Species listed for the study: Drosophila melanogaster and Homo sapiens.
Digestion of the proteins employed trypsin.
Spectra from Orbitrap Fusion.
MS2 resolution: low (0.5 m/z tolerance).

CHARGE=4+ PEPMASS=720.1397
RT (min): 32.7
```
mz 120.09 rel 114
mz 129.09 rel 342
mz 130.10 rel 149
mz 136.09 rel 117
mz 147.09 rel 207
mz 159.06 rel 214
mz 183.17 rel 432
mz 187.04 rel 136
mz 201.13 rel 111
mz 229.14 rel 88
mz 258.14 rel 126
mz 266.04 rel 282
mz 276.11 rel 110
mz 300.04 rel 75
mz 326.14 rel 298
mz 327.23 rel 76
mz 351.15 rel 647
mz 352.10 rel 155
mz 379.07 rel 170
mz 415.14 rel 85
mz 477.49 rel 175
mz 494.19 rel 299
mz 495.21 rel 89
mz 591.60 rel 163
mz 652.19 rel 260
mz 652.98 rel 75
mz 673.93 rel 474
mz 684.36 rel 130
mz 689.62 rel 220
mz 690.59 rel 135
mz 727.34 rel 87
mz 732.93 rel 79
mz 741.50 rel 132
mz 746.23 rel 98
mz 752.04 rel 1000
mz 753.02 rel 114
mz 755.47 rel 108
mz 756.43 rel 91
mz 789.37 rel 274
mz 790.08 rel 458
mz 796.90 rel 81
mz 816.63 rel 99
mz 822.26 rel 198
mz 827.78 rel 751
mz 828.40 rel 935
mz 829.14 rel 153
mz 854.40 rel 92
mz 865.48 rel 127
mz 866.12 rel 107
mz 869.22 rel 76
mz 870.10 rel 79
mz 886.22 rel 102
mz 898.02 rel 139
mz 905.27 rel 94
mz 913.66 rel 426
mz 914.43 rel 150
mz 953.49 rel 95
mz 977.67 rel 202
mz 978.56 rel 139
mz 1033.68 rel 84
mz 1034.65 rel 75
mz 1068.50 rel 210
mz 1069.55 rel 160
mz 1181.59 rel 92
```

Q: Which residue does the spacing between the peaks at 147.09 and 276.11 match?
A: The gap comes to 129.02. The residue that fits is glutamate (E), residue mass 129.04.

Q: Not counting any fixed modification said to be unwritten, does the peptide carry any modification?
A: None.

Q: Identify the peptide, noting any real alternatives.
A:
1. EGPIDLGEIKSEQNWIDVVRPIIEK | 0.99

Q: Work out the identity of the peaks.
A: {"y1-H2O": 129.09, "y1": 147.09, "imm W": 159.06, "b2": 187.04, "y2-H2O": 258.14, "b3-H2O": 266.04, "y2": 276.11, "y5^2+": 300.04, "y8^2+": 477.49, "b5-H2O": 494.19, "b5-H2O iso1": 495.21, "y10^2+": 591.60, "y16^3+": 652.19, "y12^2+": 741.50, "y19^3+": 752.04, "y6": 755.47, "y21^3+": 827.78, "y7": 854.40, "y14^2+": 870.10, "y23^3+": 898.02, "y15^2+": 913.66, "y8": 953.49, "y16^2+": 977.67, "y9": 1068.50, "y9 iso1": 1069.55, "y10": 1181.59}

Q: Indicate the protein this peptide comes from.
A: Ubiquitin carboxyl-terminal hydrolase (Uch-L5, Q9XZ61, Drosophila melanogaster), residues 181 to 205.

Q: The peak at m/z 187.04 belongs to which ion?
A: Assignment for m/z 187.04: b2, i.e. the first 2 residues (EG), charge 1+.